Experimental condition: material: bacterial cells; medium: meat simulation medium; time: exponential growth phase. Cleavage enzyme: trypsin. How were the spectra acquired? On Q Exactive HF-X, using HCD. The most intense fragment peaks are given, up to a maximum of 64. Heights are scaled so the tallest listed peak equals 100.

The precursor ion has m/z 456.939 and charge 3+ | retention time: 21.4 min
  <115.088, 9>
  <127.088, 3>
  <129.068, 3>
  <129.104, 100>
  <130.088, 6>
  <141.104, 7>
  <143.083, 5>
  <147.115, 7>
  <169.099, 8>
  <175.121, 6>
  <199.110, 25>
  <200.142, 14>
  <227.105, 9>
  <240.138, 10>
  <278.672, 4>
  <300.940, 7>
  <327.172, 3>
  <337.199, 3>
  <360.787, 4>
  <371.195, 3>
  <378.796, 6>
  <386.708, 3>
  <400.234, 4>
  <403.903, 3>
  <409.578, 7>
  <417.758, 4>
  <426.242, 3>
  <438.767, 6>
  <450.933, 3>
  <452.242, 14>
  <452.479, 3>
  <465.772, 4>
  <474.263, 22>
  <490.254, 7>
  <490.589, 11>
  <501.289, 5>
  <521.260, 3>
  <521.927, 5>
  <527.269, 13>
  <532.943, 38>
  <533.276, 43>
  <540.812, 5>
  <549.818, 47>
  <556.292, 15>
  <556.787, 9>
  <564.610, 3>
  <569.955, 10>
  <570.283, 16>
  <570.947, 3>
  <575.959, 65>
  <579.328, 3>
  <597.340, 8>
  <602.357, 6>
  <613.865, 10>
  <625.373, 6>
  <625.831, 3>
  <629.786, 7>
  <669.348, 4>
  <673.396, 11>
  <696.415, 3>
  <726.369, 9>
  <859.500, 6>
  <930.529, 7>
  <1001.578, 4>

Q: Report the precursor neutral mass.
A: Using (m/z − 1.00728) × 3, the mass is 1367.795 Da.

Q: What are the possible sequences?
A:
#1 AAKPAASVAKPTEK (prob. 0.99)

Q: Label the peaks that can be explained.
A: 115.088: a2+ | 127.088: b3-H2O++ | 129.104: y1-H2O+ | 130.088: y1-NH3+ | 143.083: b2+ | 147.115: y1+ | 240.138: int(PAA) | 327.172: int(PAAS) | 337.199: y6++ | 409.578: y12+++ | 426.242: int(PAASV) | 450.933: precursor-H2O+++ | 465.772: y9++ | 474.263: y4+ | 501.289: y10++ | 540.812: y11-H2O++ | 549.818: y11++ | 579.328: b7-H2O+ | 597.340: b7+ | 602.357: y5+ | 613.865: y12++ | 673.396: y6+ | 696.415: b8+ | 859.500: y8+ | 930.529: y9+ | 1001.578: y10+